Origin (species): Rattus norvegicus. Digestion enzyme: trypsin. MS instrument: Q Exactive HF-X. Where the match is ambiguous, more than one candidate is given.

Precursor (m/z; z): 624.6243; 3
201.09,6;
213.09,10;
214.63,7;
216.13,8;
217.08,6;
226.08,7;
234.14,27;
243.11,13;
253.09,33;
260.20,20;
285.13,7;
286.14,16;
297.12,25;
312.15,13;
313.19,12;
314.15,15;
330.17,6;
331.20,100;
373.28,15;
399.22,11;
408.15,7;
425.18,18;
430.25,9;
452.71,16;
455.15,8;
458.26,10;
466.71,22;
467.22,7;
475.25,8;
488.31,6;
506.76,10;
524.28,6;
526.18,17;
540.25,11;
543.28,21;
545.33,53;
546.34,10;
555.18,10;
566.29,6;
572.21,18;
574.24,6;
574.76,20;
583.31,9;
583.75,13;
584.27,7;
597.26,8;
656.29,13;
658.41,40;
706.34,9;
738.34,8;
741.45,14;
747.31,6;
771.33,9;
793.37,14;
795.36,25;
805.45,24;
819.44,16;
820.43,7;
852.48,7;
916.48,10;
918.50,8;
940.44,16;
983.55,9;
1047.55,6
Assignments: 216.13 (y2-H2O); 253.09 (b2); 286.14 (DAV internal); 313.19 (y3-H2O); 331.20 (y3); 399.22 (DAVL internal); 455.15 (b4); 466.71 (b9++); 526.18 (b5); 540.25 (b10++); 543.28 (y5); 574.76 (b11-H2O++); 656.29 (b12-H2O++); 706.34 (y6); 738.34 (b7); 771.33 (b14++); 793.37 (y7); 795.36 (b8); 940.44 (y8)
Candidates, best first:
#1 HDSDAVLGHFSYPDPSK (0.99)
Modifications: none | Elemental formula: C83H118N22O28 | Monoisotopic mass: 1870.8486 Da | Share of listed intensity explained: 40% | Bond coverage: 10 of 16 | From protein: NADH dehydrogenase [ubiquinone] 1 beta subcomplex subunit 2, mitochondrial (Ndufb2, A6IEV7) | Position in protein: 75-91 | Taxon: Rattus norvegicus | Termini: one end was not made by the enzyme | Stretches of unproven order: H1-D2, S3-D4, V6-L7, P13-D14, P15-K17